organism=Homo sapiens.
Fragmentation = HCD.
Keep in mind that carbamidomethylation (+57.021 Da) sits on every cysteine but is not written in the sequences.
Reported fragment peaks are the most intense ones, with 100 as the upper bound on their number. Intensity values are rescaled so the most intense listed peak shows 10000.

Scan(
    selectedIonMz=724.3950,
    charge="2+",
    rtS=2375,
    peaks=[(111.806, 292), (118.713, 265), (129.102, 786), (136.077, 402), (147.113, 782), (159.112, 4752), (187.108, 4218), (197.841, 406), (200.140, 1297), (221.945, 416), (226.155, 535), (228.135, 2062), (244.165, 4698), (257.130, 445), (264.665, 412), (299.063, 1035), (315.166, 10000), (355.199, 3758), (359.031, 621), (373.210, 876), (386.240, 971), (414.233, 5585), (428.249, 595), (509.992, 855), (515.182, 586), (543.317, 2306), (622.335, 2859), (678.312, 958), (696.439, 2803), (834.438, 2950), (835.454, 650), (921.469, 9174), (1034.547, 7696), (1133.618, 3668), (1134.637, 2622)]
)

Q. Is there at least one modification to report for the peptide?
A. No modification to report.

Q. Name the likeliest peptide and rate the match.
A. SVQVISYQGIEPK, confident, 99%

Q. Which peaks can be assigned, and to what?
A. 315.166 is b3 | 921.469 is y8 | 1034.547 is y9 | 414.233 is b4 | 159.112 is a2 | 244.165 is y2 | 187.108 is b2 | 355.199 is y3-H2O | 1133.618 is y10 | 834.438 is y7 | 622.335 is y11-H2O²⁺ | 543.317 is y5 | 228.135 is internal VQ | 200.140 is internal VQ-CO | 386.240 is a4 | 373.210 is y3 | 129.102 is y1-H2O | 147.113 is y1 | 428.249 is internal QVIS | 226.155 is y2-H2O | 136.077 is Imm-Y

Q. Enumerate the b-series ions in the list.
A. b2, b3 and b4.

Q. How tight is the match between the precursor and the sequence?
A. The calculated m/z equals 724.3932; accordingly, the error equals +2.5 ppm.

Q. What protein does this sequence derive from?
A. GA-binding protein alpha chain (GABPA, Q06546), residues 95 to 107.